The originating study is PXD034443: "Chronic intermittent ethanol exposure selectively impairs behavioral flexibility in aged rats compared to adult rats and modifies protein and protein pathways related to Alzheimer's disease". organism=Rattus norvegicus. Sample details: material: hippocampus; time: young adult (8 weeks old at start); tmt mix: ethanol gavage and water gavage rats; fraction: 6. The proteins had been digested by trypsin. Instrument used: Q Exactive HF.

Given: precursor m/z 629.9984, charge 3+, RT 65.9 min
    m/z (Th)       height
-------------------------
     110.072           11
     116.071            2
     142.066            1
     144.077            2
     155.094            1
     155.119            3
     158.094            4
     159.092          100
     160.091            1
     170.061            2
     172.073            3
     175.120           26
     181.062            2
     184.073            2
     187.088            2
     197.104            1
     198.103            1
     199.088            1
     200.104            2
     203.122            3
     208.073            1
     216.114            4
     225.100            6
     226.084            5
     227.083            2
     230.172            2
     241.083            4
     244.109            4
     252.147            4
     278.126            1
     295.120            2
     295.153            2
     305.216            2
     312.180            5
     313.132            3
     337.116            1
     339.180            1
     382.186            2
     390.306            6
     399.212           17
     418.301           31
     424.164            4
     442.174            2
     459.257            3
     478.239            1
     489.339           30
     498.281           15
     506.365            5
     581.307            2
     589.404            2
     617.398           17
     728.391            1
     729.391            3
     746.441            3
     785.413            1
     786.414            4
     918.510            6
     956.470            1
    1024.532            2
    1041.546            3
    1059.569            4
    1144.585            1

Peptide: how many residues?
14 residues.

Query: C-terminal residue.
R (arginine).

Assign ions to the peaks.
175.12 is y1, 312.18 is y2, 399.21 is y3, 498.28 is y4, 728.39 is y6, 785.41 is y7, 418.30 is b1, 489.34 is b2, 617.40 is b3, 746.44 is b4, 158.09 is y1-NH3, 295.15 is y2-NH3, 382.19 is y3-NH3, 390.31 is a1, 589.40 is a3, 144.08 is internal-NG-CO, 172.07 is internal-NG, 197.10 is internal-SH-CO, 200.10 is internal-AQ, 216.11 is internal-GW-CO, 225.10 is internal-SH, 244.11 is internal-GW, 110.07 is imm. H, 159.09 is imm. W, 305.22 is cleaved tag

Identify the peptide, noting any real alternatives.
(tmtpro)-LAQENGWGVMVSHR
Posterior probability: 99%

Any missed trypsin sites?
None were missed.

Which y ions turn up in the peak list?
y1, y2, y3, y4, y6 and y7.

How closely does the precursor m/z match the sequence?
The error is -0.6 ppm, given a calculated m/z of 629.9988.